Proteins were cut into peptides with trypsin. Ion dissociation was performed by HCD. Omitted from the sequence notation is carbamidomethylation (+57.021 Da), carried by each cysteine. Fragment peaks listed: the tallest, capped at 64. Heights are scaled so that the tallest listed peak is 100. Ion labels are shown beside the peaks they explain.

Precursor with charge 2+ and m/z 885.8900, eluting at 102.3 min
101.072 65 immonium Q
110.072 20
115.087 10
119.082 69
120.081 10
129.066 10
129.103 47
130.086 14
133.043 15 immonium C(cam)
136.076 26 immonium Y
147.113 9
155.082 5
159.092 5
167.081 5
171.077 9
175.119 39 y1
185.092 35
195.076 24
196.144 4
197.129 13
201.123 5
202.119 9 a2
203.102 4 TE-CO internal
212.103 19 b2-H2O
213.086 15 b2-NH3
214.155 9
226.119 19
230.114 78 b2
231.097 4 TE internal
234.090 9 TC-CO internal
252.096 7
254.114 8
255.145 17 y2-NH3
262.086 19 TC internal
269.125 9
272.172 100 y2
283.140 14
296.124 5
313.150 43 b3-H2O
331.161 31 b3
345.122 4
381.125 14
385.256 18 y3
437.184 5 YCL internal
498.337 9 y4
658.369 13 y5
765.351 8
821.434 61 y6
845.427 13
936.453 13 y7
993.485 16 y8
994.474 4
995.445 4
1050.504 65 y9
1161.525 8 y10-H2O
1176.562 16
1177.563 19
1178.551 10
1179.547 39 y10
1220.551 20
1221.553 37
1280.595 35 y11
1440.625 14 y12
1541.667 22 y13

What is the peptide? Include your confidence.
* TQTCTEGGDYCLIPR, probability 0.99

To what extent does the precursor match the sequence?
That is an error of -3.3 ppm, since the calculated m/z is 885.8929.